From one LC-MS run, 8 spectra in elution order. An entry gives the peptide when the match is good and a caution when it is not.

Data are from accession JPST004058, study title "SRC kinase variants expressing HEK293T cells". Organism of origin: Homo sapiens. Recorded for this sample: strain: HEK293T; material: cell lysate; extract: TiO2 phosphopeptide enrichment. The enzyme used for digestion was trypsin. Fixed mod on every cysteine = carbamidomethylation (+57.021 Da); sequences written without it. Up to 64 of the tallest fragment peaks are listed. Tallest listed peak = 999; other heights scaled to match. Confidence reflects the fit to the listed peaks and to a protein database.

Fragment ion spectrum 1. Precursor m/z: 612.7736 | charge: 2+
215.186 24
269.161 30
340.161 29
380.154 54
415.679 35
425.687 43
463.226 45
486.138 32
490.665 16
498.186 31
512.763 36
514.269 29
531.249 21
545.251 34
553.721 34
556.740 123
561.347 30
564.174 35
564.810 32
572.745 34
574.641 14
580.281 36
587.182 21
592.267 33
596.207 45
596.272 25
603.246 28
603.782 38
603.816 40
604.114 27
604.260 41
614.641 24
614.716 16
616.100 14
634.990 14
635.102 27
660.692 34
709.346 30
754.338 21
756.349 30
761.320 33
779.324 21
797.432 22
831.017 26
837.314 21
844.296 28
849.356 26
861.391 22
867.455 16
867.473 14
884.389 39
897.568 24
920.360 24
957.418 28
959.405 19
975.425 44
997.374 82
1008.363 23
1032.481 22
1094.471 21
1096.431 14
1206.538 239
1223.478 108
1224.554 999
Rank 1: KVY(ph)QYSNSR [85%]; else KVYQY(ph)SNSR [5%]
The site of the modification is ambiguous.
Precursor mass error: -0.8 ppm
Intensity explained: 7%
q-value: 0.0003
Peak labels (top candidate): 463.226 y4; 754.338 y6 +QY; 997.374 y7 +Y(ph); 1096.431 y8 +V; 849.356 b6; 604.260 precursor-NH3^2+

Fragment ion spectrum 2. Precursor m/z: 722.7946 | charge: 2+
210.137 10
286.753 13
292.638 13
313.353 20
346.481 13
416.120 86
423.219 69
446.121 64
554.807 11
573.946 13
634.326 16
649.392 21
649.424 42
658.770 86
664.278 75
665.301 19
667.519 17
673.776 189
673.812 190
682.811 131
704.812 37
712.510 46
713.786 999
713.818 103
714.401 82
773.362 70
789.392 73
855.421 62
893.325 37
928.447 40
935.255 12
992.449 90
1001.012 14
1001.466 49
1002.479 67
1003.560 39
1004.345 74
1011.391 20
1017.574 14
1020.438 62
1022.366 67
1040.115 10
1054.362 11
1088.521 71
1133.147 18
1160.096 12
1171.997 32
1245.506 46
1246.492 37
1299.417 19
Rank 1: EAY(ph)PDHTQFEK [90%]
Precursor mass error: +2.7 ppm
Intensity explained: 48%
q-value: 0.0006
Peak labels: 423.219 y3 +FEK; 789.392 y6 +HTQ; 1001.466 y8 +PD; 1022.366 b8; 634.326 y5-H2O; 1004.345 b8-H2O; 416.120 a3; 673.812 precursor-H3PO4^2+; 713.786 precursor-H2O^2+

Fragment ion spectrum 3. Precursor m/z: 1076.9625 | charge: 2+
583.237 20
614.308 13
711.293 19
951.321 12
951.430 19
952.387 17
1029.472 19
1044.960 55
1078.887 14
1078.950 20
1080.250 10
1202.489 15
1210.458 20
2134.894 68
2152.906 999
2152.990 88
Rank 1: KINEELESQY(ph)QQSM(ox)DSK [65%]; else KINEELES(ph)QYQQSM(ox)DSK [25%]
The site of the modification is ambiguous.
Peak labels (top candidate): 583.237 y5; 711.293 y6 +Q; 1210.458 y9 +QY(ph)Q; 614.308 b5; 1044.960 precursor-CH4SO^2+; 2152.906 precursor

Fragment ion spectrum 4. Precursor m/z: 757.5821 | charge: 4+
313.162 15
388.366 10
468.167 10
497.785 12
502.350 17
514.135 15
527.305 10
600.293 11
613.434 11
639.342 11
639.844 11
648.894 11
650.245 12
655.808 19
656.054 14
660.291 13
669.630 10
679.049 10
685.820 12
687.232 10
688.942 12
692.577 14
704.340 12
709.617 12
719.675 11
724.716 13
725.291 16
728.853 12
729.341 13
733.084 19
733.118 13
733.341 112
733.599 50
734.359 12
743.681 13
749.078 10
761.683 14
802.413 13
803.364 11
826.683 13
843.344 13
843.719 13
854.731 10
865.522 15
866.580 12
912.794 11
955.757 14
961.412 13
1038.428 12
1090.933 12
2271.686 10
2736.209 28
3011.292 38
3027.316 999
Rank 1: YEHANDDKSS(ph)LKS(ph)DPEGENIHAGLLK [20%]; else YEHANDDKS(ph)SLKS(ph)DPEGENIHAGLLK [20%]; else Y(ph)EHANDDKSSLKS(ph)DPEGENIHAGLLK [5%]
The site of the modification is ambiguous.
Peak labels (top candidate): 865.522 y8; 497.785 y9^2+ +E; 639.342 y12^2+ +PEG; 685.820 b12-H3PO4^2+; 733.084 precursor-H3PO4^4+; 3027.316 precursor; 639.844 y12^2+ M+1

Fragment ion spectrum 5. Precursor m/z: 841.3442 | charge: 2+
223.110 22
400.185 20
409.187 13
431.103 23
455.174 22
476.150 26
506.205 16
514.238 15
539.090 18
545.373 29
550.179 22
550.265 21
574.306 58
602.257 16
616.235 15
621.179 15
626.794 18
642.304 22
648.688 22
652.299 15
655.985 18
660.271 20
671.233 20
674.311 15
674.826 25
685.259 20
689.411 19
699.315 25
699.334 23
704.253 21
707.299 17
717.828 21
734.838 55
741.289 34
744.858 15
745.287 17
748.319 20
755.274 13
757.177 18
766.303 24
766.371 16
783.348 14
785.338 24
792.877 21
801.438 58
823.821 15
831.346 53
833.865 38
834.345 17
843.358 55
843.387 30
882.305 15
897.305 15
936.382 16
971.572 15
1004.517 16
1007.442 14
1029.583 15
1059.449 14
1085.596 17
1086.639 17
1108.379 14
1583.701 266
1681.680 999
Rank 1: DAY(ph)S(ph)GGAVNLYHVR [90%]
Precursor mass error: +2.4 ppm
Intensity explained: 49%
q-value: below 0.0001
Peak labels: 574.306 y4; 801.438 y6 +NL; 1085.596 y10; 626.794 y11^2+ +S(ph); 748.319 y12^2+ +Y(ph); 1108.379 b10; 699.315 y12-H3PO4^2+; 734.838 y13-H3PO4^2+; 897.305 b9-H3PO4; 745.287 b13-H2O^2+; 1681.680 precursor

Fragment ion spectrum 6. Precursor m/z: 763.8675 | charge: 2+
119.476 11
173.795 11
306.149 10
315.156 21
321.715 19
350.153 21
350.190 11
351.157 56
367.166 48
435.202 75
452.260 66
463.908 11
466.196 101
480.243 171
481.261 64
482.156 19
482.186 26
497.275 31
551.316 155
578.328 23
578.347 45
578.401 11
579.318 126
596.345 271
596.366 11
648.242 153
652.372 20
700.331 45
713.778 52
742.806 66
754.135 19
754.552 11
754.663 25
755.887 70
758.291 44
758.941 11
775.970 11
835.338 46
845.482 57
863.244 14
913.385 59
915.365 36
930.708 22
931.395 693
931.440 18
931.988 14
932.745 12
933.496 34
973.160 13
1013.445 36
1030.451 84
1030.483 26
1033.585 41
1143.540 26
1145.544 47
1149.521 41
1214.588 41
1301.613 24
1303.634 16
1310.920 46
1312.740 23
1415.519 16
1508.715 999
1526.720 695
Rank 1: QPSALVPSVTEY(ph)R [99%]
Precursor mass error: +1.7 ppm
Intensity explained: 50%
Peak labels: 648.242 y4; 931.395 y7 +PSV; 466.196 y7^2+; 1030.451 y8 +V; 1143.540 y9 +L; 1214.588 y10 +A; 1301.613 y11 +S; 497.275 b5; 596.345 b6 +V; 913.385 y7-H2O; 1013.445 y8-NH3; 367.166 b4-NH3; 480.243 b5-NH3; 578.328 b6-H2O; 579.318 b6-NH3; 1526.720 precursor

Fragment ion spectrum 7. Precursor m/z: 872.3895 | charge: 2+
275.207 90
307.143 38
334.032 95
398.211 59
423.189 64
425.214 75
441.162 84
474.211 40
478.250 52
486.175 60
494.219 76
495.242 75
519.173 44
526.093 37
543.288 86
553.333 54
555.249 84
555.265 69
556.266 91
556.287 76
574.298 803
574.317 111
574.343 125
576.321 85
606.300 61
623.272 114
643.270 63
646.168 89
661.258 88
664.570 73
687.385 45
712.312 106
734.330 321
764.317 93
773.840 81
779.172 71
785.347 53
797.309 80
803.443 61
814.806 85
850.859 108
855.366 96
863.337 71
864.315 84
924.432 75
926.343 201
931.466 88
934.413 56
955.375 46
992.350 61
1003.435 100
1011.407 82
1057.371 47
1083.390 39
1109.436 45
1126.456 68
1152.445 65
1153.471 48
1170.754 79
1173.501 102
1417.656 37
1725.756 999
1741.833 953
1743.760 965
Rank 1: QAEEIY(ph)ENIPGLCK [90%]
Precursor mass error: +3.3 ppm
Intensity explained: 26%
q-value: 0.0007
Peak labels: 307.143 y2 +CK; 574.298 y5 +PGL; 687.385 y6 +I; 1173.501 y9 +Y(ph)EN; 1057.371 b8; 764.317 y12-NH3^2+; 441.162 b4-NH3; 1152.445 b9-H2O; 1743.760 precursor

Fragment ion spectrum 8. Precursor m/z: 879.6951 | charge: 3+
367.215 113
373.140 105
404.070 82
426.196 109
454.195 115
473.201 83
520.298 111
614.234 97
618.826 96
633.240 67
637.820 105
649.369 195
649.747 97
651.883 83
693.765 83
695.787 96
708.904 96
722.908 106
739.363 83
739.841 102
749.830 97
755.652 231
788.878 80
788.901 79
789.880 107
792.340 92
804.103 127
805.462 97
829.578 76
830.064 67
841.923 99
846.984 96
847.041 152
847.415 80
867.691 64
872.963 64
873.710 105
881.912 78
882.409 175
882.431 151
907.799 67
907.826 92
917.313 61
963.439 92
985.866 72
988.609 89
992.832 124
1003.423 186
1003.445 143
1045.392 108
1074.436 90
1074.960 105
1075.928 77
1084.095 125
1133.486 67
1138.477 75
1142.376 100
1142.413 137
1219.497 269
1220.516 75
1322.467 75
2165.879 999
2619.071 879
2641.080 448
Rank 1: EAGDVCY(ph)ADVY(ph)RDGTGVVEFVR [85%]
Precursor mass error: -0.8 ppm
Intensity explained: 28%
Peak labels: 649.369 y5; 805.462 y7 +GV; 788.878 y13^2+; 881.912 y15^2+ +AD; 1003.423 y16^2+ +Y(ph); 2165.879 y17 +C; 373.140 b4; 1074.436 y17-H2O^2+; 454.195 b5-H2O; 614.234 b6-H2O; 1142.376 b10-H2O; 907.799 b15-H2O^2+; 985.866 b17-H2O^2+; 847.041 precursor-H3PO4^3+